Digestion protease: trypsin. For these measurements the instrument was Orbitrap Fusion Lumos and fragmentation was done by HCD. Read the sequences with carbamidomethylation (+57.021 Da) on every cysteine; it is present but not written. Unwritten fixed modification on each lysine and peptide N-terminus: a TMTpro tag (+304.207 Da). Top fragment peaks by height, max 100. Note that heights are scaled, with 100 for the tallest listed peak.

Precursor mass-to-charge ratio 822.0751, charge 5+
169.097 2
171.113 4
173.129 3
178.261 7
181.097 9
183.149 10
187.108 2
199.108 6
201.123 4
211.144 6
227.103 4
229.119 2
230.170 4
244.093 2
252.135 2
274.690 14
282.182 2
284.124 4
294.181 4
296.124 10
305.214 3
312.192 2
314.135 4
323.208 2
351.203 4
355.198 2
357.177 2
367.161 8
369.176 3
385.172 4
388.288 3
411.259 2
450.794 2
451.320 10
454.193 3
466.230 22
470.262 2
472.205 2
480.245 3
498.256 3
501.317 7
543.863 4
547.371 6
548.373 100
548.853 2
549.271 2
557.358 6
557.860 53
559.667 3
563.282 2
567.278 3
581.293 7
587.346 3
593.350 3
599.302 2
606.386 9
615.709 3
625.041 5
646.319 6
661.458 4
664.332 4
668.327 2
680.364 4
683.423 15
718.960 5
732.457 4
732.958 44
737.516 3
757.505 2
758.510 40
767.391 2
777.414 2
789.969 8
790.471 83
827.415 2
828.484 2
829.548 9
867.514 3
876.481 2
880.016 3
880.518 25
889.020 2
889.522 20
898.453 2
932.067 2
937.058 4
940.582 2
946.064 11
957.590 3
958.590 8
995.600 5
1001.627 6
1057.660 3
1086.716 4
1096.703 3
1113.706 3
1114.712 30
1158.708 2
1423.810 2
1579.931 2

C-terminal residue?
Lysine [K].

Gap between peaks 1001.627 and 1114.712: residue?
The step is 113.085; leucine or isoleucine (L/I) has residue mass 113.084 and matches it.

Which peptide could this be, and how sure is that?
KYTLPPGVDPTLVSSSLSPEGTLTVEAPLPK (0.99)

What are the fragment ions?
y1 (451.320), y2 (548.373), y2++ (274.690), y3 (661.458), y4 (758.510), y5 (829.548), y6 (958.590), y7 (1057.660), y8 (1158.708), y13++ (828.484), b1 (737.516), b2++ (450.794), b3 (1001.627), b3++ (501.317), b4 (1114.712), b4++ (557.860), b5++ (606.386), b7++ (683.423), b8++ (732.958), b9 (1579.931), b9++ (790.471), b11++ (889.522), b12++ (946.064), b13++ (995.600), y6-H2O (940.582), b4-H2O (1096.703), b4-H2O++ (548.853), b11-H2O++ (880.518), b12-H2O++ (937.058), a4 (1086.716), internal-AP (169.097), internal-PT-CO (171.113), internal-SL-CO (173.129), internal-PT-H2O (181.097), internal-LP-CO (183.149), internal-VS (187.108), internal-PT (199.108), internal-SL (201.123), internal-LP (211.144), internal-PE (227.103), internal-VE (229.119), internal-PPG (252.135), internal-APL (282.182), internal-PEG (284.124), internal-TLP-H2O (294.181), internal-DPT-H2O (296.124), internal-TLP (312.192), internal-DPT (314.135), internal-PPGV (351.203), internal-PGVD (369.176), internal-PEGT (385.172), internal-PTLV (411.259), internal-PPGVD (466.230), internal-PEGTL (498.256), internal-PPGVDP (563.282), internal-PGVDPT (567.278), internal-PEGTLT (599.302), cleaved tag (305.214)

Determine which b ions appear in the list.
b1, b2, b3, b4, b5, b7, b8, b9, b11, b12 and b13.

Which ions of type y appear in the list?
y1, y2, y3, y4, y5, y6, y7, y8 and y13.